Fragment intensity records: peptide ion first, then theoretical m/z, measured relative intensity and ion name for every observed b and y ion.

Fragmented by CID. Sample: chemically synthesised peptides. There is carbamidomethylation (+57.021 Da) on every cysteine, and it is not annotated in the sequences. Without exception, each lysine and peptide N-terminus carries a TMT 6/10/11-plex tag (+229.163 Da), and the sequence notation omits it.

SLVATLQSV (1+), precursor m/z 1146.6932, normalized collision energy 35
942.5822 : 100 b7; 701.4395 : 57 b5; 814.5236 : 53 b6; 1029.6141 : 51 b8; 600.3918 : 44 b4
529.3547 : 41 b3; 430.2863 : 18 b2; 830.4982 : 1 y8

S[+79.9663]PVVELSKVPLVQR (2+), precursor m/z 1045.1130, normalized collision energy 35
847.0323 : 100 y13^2+; 612.3828 : 38 y5; 1693.0574 : 30 y13; 1397.8678 : 28 y10; 1477.8431 : 17 b9
711.4512 : 16 y6; 1268.8252 : 13 y9; 397.1686 : 12 b1; 692.3582 : 11 b4; 821.4008 : 10 b5
1155.7411 : 10 y8; 934.4848 : 9 b6; 1496.9362 : 9 y11; 1068.7091 : 8 y7; 958.0571 : 7 b13^2+
1021.5168 : 5 b7; 593.2897 : 4 b3; 748.9717 : 4 y11^2+; 634.9162 : 3 y9^2+; 1378.7748 : 3 b8
402.2459 : 2 y3; 787.9516 : 2 b10^2+; 894.0278 : 2 b12^2+; 1915.1069 : 2 b13; 515.3300 : 1 y4
739.4252 : 1 b9^2+; 798.5059 : 1 y12^2+; 1687.9800 : 1 b11; 1787.0483 : 1 b12

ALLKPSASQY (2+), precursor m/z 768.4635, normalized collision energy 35
677.9266 : 100 b9^2+; 884.6334 : 67 b4; 652.2937 : 40 y6; 613.8973 : 30 b8^2+; 570.3813 : 28 b7^2+
1009.5516 : 27 y7; 527.3754 : 21 b3; 414.2914 : 19 b2; 1122.6356 : 19 y8; 301.2073 : 16 b1
1235.7197 : 14 y9; 534.8627 : 13 b6^2+; 1139.7552 : 4 b7; 1226.7872 : 4 b8; 491.3467 : 2 b5^2+
561.8215 : 2 y8^2+; 1068.7181 : 2 b6; 310.1397 : 1 y2; 555.2409 : 1 y5

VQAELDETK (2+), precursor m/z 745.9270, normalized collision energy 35
885.4879 : 100 b6; 606.3660 : 89 y3; 657.3769 : 42 b4; 477.3234 : 35 y2; 834.4770 : 34 y5
1034.5568 : 32 y7; 1014.5305 : 30 b7; 1162.6154 : 30 y8; 457.2972 : 28 b2; 329.2386 : 26 b1
721.3929 : 22 y4; 963.5196 : 22 y6; 376.2757 : 17 y1; 770.4610 : 15 b5; 528.3343 : 13 b3
1115.5781 : 12 b8

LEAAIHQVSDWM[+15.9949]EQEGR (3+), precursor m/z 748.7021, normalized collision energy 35
727.4551 : 100 b5; 496.7899 : 44 b7^2+; 647.3536 : 23 b10^2+; 1153.4579 : 19 y9; 546.3242 : 18 b8^2+
432.7607 : 15 b6^2+; 614.3711 : 15 b4; 951.3989 : 12 y7; 864.5141 : 11 b6; 1252.5262 : 10 y10
618.2842 : 6 y5; 1066.4258 : 6 y8; 878.4323 : 5 b13^2+; 489.2416 : 4 y4; 589.8402 : 4 b9^2+
765.3196 : 4 y6; 472.2969 : 3 b2; 543.3340 : 3 b3; 759.3255 : 3 y12^2+; 813.9110 : 3 b12^2+
942.4616 : 3 b14^2+; 1006.9829 : 3 b15^2+; 1380.5848 : 3 y11; 343.2543 : 2 b1; 740.3933 : 2 b11^2+
886.9047 : 2 y15^2+; 992.5726 : 2 b7; 1035.4937 : 2 b16^2+; 1091.6411 : 2 b8; 232.1404 : 1 y2
361.1830 : 1 y3; 577.2325 : 1 y9^2+; 815.8676 : 1 y13^2+

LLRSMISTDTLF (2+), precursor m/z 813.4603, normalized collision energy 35
623.8550 : 100 b9^2+; 730.9208 : 69 b11^2+; 674.3788 : 66 b10^2+; 796.4087 : 8 y7; 943.5960 : 7 b6
1347.7504 : 6 b10; 343.2543 : 4 b1; 1246.7026 : 4 b9; 566.3415 : 3 b8^2+; 472.3016 : 2 b6^2+
515.8177 : 2 b7^2+; 699.4715 : 2 b4; 830.5120 : 2 b5; 927.4492 : 2 y8; 1030.6281 : 2 b7
1131.6758 : 2 b8; 1283.6664 : 2 y11; 456.3383 : 1 b2; 612.4395 : 1 b3; 683.3246 : 1 y6
1170.5823 : 1 y10

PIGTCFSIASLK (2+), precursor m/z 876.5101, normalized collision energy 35
376.2757 : 100 y1; 1312.7133 : 67 y10; 647.4290 : 64 y4; 628.3495 : 51 y9^2+; 847.5450 : 50 y6
576.3918 : 44 y3; 1176.6284 : 43 b9; 440.3070 : 41 b2; 1376.7445 : 31 b11; 1263.6605 : 30 b10
758.4068 : 27 b5; 1154.6440 : 27 y8; 489.3598 : 25 y2; 992.5073 : 25 b7; 1105.5913 : 24 b8
994.6135 : 21 y7; 1255.6918 : 19 y9; 497.3285 : 17 b3; 598.3762 : 13 b4; 760.5130 : 13 y5
905.4752 : 13 b6; 1425.7974 : 11 y11; 713.4023 : 7 y11^2+; 656.8602 : 5 y10^2+; 497.8104 : 4 y7^2+
577.8257 : 4 y8^2+